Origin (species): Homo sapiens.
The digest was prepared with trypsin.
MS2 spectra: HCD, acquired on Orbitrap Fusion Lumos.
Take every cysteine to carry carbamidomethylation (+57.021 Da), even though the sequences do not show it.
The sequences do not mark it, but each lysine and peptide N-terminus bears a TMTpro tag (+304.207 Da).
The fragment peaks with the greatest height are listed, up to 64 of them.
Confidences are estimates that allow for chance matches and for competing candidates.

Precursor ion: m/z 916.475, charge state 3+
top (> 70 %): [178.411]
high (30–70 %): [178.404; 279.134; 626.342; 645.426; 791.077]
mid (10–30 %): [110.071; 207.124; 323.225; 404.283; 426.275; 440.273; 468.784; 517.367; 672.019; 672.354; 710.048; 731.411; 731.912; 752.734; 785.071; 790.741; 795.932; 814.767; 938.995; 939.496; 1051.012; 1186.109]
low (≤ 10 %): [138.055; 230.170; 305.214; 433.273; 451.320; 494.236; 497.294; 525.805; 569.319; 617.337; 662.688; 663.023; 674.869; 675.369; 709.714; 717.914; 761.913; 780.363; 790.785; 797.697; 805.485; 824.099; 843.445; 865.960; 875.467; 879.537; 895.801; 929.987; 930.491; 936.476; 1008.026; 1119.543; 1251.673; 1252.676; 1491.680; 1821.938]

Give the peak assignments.
279.134 is y2 +PY | 404.283 is b1 +V | 517.367 is b2 +I | 645.426 is b3 +Q | 879.537 is b5 +PH | 440.273 is b5^2 | 468.784 is b6^2 +G | 497.294 is b7^2 +G | 525.805 is b8^2 +G | 569.319 is b9^2 +S | 1251.673 is b10 +N | 626.342 is b10^2 | 674.869 is b11^2 +P | 731.411 is b12^2 +L | 795.932 is b13^2 +E | 938.995 is b16^2 +GTQ | 617.337 is b10-H2O^2 | 865.960 is b15-H2O^2 | 929.987 is b16-H2O^2 | 930.491 is b16-NH3^2 | 494.236 is internal HLQD | 110.071 is immonium H | 305.214 is whole tag | 675.369 is b11^2+i | 731.912 is b12^2+i | 939.496 is b16^2+i | 1252.676 is b10+i

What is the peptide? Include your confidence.
VIQPHGGGSNPLEGTQHLQDVPY
ID confidence: 0.99

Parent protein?
Desmoglein-2 (DSG2, Q14126), residues 991 to 1013.

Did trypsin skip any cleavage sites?
None were missed.